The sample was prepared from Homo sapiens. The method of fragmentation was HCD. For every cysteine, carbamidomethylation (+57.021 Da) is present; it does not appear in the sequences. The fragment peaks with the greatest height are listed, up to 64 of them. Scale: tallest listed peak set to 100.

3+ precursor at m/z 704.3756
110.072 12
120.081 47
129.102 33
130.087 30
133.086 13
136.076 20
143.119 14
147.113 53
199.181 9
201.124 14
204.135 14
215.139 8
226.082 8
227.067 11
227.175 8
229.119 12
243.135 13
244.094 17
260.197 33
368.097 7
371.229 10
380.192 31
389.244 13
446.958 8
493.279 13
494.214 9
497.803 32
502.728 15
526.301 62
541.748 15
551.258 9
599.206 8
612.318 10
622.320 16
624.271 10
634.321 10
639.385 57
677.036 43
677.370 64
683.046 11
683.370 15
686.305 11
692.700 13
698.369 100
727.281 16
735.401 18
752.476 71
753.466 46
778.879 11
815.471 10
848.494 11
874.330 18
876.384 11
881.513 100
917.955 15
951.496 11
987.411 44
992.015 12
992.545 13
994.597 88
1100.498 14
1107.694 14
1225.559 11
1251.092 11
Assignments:
- 147.113: y1 +K
- 260.197: y2 +I
- 389.244: y3 +E
- 526.301: y4 +H
- 639.385: y5 +L
- 752.476: y6 +I
- 881.513: y7 +E
- 994.597: y8 +L
- 497.803: y8++
- 1107.694: y9 +L
- 244.094: b2 +QD
- 502.728: b8++
- 129.102: y1-H2O
- 130.087: y1-NH3
- 371.229: y3-H2O
- 226.082: b2-H2O
- 227.067: b2-NH3
- 599.206: b5-NH3
- 727.281: b6-NH3
- 874.330: b7-NH3
- 987.411: b8-NH3
- 494.214: b8-NH3++
- 1100.498: b9-NH3
- 917.955: b15-NH3++
- 683.046: precursor-CH4SO+++
- 698.369: precursor-H2O+++
- 199.181: LL-CO internal
- 215.139: LE-CO internal
- 227.175: LL internal
- 243.135: LE internal
- 380.192: LHE internal
- 493.279: EILH internal
- 110.072: imm(H)
Suggested sequence: QDEENKM[+15.9949]LLLEILHEIK
Confidence: 99%
Mods: oxidation on M7 | Molecular formula: C92H155N23O31S | Calculated monoisotopic mass: 2110.0980 Da | Cleavages seen: 10 of 16 | Organism: Homo sapiens